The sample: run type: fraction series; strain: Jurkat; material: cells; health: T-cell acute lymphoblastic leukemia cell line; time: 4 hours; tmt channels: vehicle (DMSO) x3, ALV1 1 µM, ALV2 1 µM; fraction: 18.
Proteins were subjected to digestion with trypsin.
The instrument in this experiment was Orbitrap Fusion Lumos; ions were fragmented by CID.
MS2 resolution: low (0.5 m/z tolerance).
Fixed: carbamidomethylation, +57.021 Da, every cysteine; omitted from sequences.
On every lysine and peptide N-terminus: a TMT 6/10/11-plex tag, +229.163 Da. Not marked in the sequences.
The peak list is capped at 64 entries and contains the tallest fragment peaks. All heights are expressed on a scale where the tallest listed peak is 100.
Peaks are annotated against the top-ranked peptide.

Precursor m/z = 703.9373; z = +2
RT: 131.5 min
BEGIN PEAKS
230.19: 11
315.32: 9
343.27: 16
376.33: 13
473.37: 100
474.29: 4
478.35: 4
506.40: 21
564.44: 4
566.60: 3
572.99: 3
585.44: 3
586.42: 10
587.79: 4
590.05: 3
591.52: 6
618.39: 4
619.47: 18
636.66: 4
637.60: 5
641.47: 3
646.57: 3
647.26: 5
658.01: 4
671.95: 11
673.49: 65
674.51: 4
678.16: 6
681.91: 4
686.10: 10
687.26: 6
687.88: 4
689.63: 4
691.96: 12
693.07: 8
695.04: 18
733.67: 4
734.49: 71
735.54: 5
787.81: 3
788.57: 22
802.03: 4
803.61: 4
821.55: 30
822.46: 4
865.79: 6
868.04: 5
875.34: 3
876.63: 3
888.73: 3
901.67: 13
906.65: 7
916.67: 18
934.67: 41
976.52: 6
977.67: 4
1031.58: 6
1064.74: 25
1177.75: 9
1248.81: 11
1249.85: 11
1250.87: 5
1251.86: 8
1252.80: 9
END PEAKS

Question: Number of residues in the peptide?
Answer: 8 residues long.

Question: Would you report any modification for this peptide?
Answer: No modifications to list.

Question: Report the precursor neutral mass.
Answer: 1405.860 Da, i.e. (m/z − 1.00728) × 2.

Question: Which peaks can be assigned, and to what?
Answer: 376.33 y1 +K; 473.37 y2 +P; 586.42 y3 +I; 673.49 y4 +S; 788.57 y5 +D; 901.67 y6 +I; 1064.74 y7 +Y; 343.27 b1 +L; 506.40 b2 +Y; 619.47 b3 +I; 734.49 b4 +D; 821.55 b5 +S; 934.67 b6 +I; 1031.58 b7 +P; 803.61 b5-H2O; 916.67 b6-H2O; 315.32 a1; 478.35 a2; 591.52 a3; 906.65 a6; 695.04 precursor-H2O²⁺; 474.29 y2 M+1; 674.51 y4 M+1; 735.54 b4 M+1; 822.46 b5 M+1

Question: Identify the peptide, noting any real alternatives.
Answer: LYIDSIPK
Posterior probability: 99%

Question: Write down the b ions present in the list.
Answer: b1, b2, b3, b4, b5, b6 and b7.

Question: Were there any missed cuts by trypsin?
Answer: No, none.